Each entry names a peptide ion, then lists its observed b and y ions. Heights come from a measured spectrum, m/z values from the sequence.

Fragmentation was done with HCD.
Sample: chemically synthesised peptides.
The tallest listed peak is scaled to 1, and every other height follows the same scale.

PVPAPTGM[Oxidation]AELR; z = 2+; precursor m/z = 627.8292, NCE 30
175.119:0.080 = y1
197.128:0.214 = b2
288.203:0.050 = y2
365.218:0.056 = b4
445.724:1.000 = y8^2
481.242:0.076 = y9^2
529.769:0.763 = y10^2
579.303:0.041 = y11^2
692.340:0.051 = y6
890.440:0.425 = y8
961.477:0.049 = y9
1058.530:0.333 = y10

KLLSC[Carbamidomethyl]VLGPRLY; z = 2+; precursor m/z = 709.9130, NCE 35
182.081:0.246 = y1
242.186:0.240 = b2
295.165:0.030 = y2
351.204:0.010 = b6^2
355.270:0.264 = b3
442.302:0.069 = b4
451.266:0.012 = y3
489.266:0.019 = y8^2
548.319:0.197 = y4
562.834:0.080 = b10^2
589.324:0.015 = y10^2
602.333:0.050 = b5
605.341:0.716 = y5
619.376:0.033 = b11^2
701.401:0.196 = b6
718.425:0.509 = y6
814.486:0.086 = b7
817.493:0.268 = y7
871.507:0.027 = b8
968.560:0.028 = b9
977.524:0.371 = y8
1064.556:0.987 = y9
1177.640:1.000 = y10
1290.724:0.295 = y11

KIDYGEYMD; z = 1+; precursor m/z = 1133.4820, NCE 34
242.186:0.178 = b2
265.085:0.328 = y2
357.213:1.000 = b3
428.149:0.292 = y3
520.277:0.530 = b4
577.298:0.255 = b5
614.213:0.026 = y5
706.341:0.964 = b6
777.276:0.127 = y6
869.404:0.615 = b7
892.303:0.021 = y7
1000.444:0.319 = b8

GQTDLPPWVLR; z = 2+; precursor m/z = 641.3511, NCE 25
175.119:0.025 = y1
186.087:0.174 = b2
287.135:0.053 = b3
288.203:0.042 = y2
384.232:0.141 = y6^2
387.271:0.029 = y3
402.162:0.065 = b4
440.774:0.007 = y7^2
515.246:0.209 = b5
548.811:0.012 = y9^2
573.351:0.007 = y4
612.299:0.009 = b6
670.404:0.080 = y5
767.456:1.000 = y6
880.540:0.120 = y7
895.431:0.012 = b8
994.499:0.012 = b9
995.567:0.121 = y8
1096.615:0.206 = y9
1107.583:0.002 = b10

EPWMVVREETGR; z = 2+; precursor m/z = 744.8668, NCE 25
175.119:0.040 = y1
232.140:0.005 = y2
333.188:0.119 = y3
462.231:0.046 = y4
538.779:0.010 = y9^2
591.273:0.028 = y5
631.819:0.046 = y10^2
643.291:0.014 = b5
680.346:1.000 = y11^2
898.460:0.013 = b7
1027.503:0.029 = b8
1156.546:0.075 = b9
1314.615:0.018 = b11

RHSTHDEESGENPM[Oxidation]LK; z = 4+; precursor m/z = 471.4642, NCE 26
147.113:0.147 = y1
252.646:0.330 = y4^2
260.197:0.076 = y2
294.167:0.030 = b2
309.668:0.042 = y5^2
367.670:0.178 = b6^2
407.232:0.032 = y3
432.191:0.260 = b7^2
482.247:0.036 = b4
496.713:0.480 = b8^2
504.285:1.000 = y4
540.229:0.242 = b9^2
568.739:0.813 = b10^2
618.328:0.336 = y5
632.772:0.031 = y11^2
633.261:0.761 = b11^2
690.282:0.099 = b12^2
734.333:0.115 = b6
863.375:0.024 = b7

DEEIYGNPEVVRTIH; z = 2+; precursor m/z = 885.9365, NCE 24
156.077:0.515 = y1
245.077:0.185 = b2
269.161:0.044 = y2
370.208:0.044 = y3
374.119:0.895 = b3
475.775:0.038 = y8^2
487.203:0.486 = b4
526.310:0.188 = y4
532.796:0.030 = y9^2
561.307:0.061 = y10^2
625.378:0.173 = y5
642.838:0.280 = y11^2
650.267:0.151 = b5
699.380:0.189 = y12^2
707.288:0.092 = b6
724.446:0.098 = y6
751.860:0.025 = b13^2
763.902:0.192 = y13^2
821.331:0.148 = b7
828.423:0.154 = y14^2
853.489:0.055 = y7
950.542:1.000 = y8
1064.585:0.174 = y9
1121.606:0.491 = y10
1245.563:0.019 = b11
1284.670:0.343 = y11
1397.754:0.019 = y12
1502.712:0.019 = b13
1615.796:0.037 = b14

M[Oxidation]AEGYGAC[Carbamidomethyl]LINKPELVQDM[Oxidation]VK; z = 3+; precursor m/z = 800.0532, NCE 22
147.113:0.081 = y1
219.080:0.941 = b2
348.122:0.685 = b3
405.144:0.150 = b4
537.779:0.099 = y9^2
568.207:0.261 = b5
601.826:0.118 = y10^2
636.302:0.101 = y5
658.848:0.169 = y11^2
715.390:0.191 = y12^2
771.932:0.060 = y13^2
832.395:0.058 = b15^2
851.947:0.175 = y14^2
887.466:0.136 = y15^2
915.976:1.000 = y16^2
945.958:0.312 = b17^2
1003.471:0.058 = b18^2
1026.019:0.997 = y18^2
1074.550:0.370 = y9
1090.540:0.638 = y19^2
1126.058:0.151 = y20^2

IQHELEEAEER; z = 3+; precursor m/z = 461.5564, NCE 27
175.119:0.192 = y1
217.106:0.014 = y3^2
242.150:0.031 = b2
252.624:0.105 = y4^2
254.629:0.049 = b4^2
304.162:0.552 = y2
311.171:0.085 = b5^2
317.146:0.013 = y5^2
375.693:0.167 = b6^2
379.209:0.138 = b3
381.667:0.014 = y6^2
433.204:0.646 = y3
438.209:0.012 = y7^2
440.214:0.112 = b7^2
475.733:0.015 = b8^2
504.241:1.000 = y4
508.251:0.405 = b4
571.260:0.113 = y9^2
621.336:0.322 = b5
633.284:0.844 = y5
635.289:0.066 = y10^2
750.378:0.275 = b6
762.326:0.287 = y6
875.411:0.080 = y7
879.421:0.127 = b7
950.458:0.037 = b8
1004.453:0.063 = y8

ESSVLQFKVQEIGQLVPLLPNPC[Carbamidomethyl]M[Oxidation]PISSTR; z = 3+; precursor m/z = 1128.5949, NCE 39
175.119:0.337 = y1
217.082:0.111 = b2
276.167:0.316 = y2
304.114:0.292 = b3
363.199:0.190 = y3
403.182:0.409 = b4
450.231:0.398 = y4
484.220:0.038 = y8^2
516.266:0.298 = b5
532.747:0.499 = y9^2
563.315:0.064 = y5
638.295:0.251 = y11^2
644.325:0.224 = b6
660.367:1.000 = y6
791.393:0.193 = b7
807.403:0.145 = y7
919.488:0.106 = b8
967.434:0.073 = y8
1018.557:0.361 = b9
1064.486:0.325 = y9
1146.615:0.131 = b10
1178.529:0.074 = y10
1275.582:0.729 = y11
1388.742:0.098 = b12
1445.763:0.072 = b13
1598.803:0.220 = y14

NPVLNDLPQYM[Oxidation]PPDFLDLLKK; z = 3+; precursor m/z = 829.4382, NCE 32
147.113:0.125 = y1
212.103:0.184 = b2
275.208:0.054 = y2
311.171:0.344 = b3
388.292:0.042 = y3
424.255:0.132 = b4
501.376:0.117 = y4
544.821:0.075 = y9^2
593.348:0.618 = y10^2
616.403:0.055 = y5
653.325:0.205 = b6
748.397:0.057 = y12^2
766.409:0.416 = b7
860.953:0.191 = y14^2
876.555:0.099 = y7
991.521:0.281 = b9
1088.635:0.233 = y9
1154.584:0.054 = b10
1185.688:1.000 = y10
1332.723:0.086 = y11
1495.786:0.056 = y12

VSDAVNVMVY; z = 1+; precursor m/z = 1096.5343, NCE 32
182.081:0.021 = y1
187.108:0.050 = b2
281.150:0.044 = y2
302.135:0.319 = b3
373.172:1.000 = b4
412.190:0.021 = y3
472.240:0.365 = b5
586.283:0.821 = b6
685.352:0.482 = b7
816.392:0.124 = b8
915.460:0.020 = b9

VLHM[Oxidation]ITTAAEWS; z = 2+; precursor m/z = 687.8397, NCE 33
213.160:0.115 = b2
292.129:1.000 = y2
350.219:0.404 = b3
406.720:0.045 = b7^2
442.239:0.141 = b8^2
477.758:0.068 = b9^2
497.254:0.564 = b4
610.338:0.513 = b5
635.318:0.066 = b11^2
711.386:0.313 = b6
812.433:0.216 = b7
883.471:0.517 = b8
954.508:0.746 = b9
1083.550:0.997 = b10